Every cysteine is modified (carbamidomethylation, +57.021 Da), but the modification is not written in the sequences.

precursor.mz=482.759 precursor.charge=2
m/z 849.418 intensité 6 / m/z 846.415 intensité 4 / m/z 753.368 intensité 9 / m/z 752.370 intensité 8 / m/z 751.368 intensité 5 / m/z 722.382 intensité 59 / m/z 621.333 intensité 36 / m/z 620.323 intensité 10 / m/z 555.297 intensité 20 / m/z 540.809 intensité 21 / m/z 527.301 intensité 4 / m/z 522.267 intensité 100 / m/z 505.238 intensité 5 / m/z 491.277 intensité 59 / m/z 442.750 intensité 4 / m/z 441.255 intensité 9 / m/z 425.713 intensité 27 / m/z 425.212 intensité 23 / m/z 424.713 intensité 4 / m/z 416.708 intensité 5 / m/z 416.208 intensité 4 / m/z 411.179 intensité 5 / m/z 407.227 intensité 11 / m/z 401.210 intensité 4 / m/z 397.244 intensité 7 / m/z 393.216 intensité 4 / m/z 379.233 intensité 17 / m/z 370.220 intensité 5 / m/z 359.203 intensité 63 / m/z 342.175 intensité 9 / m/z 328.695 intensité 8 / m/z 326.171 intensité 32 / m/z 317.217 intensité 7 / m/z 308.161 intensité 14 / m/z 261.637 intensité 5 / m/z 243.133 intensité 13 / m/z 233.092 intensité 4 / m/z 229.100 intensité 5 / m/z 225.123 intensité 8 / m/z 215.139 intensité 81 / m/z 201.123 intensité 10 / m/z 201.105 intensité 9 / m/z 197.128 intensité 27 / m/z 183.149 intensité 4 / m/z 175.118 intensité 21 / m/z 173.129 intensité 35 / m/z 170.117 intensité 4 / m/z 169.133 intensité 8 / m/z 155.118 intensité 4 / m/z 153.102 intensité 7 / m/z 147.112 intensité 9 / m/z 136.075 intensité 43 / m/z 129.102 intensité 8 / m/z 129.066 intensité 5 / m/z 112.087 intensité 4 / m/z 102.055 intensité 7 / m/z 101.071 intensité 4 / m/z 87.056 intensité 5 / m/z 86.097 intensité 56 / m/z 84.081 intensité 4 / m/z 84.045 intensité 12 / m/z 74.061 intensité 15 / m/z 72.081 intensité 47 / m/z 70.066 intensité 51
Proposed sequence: EITVYPSR
Match probability: 99%
Competing matches: n/a
Modified residues: none | Calculated mass: 963.5025 Da | Cleavages seen: 5 of 7 | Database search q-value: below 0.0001 | Species: Bacillus atrophaeus | Neutral mass: 963.503 Da | Order not fixed by the main ion series: E1-I2, P6-S7
Explained peaks: 70.066 imm. P, 72.081 imm. V, 74.061 imm. T, 84.045 imm. E-H2O, 86.097 imm. L/I, 102.055 a1, 112.087 imm. R-NH3, 136.075 imm. Y, 173.129 TV-CO internal, 175.118 y1, 201.123 TV internal, 215.139 a2, 225.123 b2-H2O, 243.133 b2, 261.637 y4²⁺, 326.171 b3-H2O, 342.175 y3-NH3, 359.203 y3, 505.238 y4-NH3, 522.267 y4, 621.333 y5, 722.382 y6

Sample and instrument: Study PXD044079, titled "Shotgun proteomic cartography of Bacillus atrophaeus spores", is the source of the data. Source organism: Bacillus atrophaeus ATCC 9372. Recorded for this sample: strain: ATCC 9372; material: spores; extract: SDS-PAGE single band, trypsin digest. The peptides result from digestion with trypsin. Tandem mass spectra were obtained on Q Exactive HF.